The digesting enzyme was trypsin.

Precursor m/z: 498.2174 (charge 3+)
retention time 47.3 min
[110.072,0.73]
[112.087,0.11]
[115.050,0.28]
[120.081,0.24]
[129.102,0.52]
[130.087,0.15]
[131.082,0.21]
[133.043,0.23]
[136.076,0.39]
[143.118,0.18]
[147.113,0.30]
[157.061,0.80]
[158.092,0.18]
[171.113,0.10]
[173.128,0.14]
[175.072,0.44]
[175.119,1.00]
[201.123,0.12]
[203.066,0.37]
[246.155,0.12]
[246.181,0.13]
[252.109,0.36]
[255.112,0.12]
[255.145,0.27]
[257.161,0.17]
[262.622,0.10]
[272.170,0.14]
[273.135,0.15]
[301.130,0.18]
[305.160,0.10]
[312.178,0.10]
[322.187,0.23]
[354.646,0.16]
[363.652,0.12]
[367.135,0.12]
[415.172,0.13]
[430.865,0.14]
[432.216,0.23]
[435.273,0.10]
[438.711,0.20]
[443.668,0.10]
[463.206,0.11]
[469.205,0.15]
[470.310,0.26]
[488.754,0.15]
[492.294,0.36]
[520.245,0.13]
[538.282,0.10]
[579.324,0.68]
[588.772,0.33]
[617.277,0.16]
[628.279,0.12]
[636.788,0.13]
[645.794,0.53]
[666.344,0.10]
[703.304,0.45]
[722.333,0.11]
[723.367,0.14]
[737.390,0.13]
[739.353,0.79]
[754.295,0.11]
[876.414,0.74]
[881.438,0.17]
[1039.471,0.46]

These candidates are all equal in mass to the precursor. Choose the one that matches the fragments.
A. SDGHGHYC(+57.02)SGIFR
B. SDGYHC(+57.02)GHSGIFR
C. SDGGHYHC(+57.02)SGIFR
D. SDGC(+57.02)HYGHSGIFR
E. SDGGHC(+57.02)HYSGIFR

Answer: C (SDGGHYHC(+57.02)SGIFR). Match counts for b and y ions: 13 for A, 9 for B, 16 for C, 9 for D and 12 for E.

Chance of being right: 0.99
Assignments:
175.119 y1
322.187 y2
435.273 y3
492.294 y4
579.324 y5
739.353 y6
876.414 y7
438.711 y7 2+
1039.471 y8
520.245 y8 2+
588.772 y9 2+
617.277 y10 2+
645.794 y11 2+
430.865 y11 3+
703.304 y12 2+
469.205 y12 3+
203.066 b2
754.295 b7
158.092 y1-NH3
305.160 y2-NH3
722.333 y6-NH3
636.788 y11-H2O 2+
175.072 a2
115.050 GG internal
143.118 GI-CO internal
171.113 GI internal
252.109 GGH internal
273.135 HY-CO internal
301.130 HY internal
367.135 DGGH internal
415.172 GGHY internal
110.072 imm. H
112.087 imm. R-NH3
120.081 imm. F
133.043 imm. C(cam)
136.076 imm. Y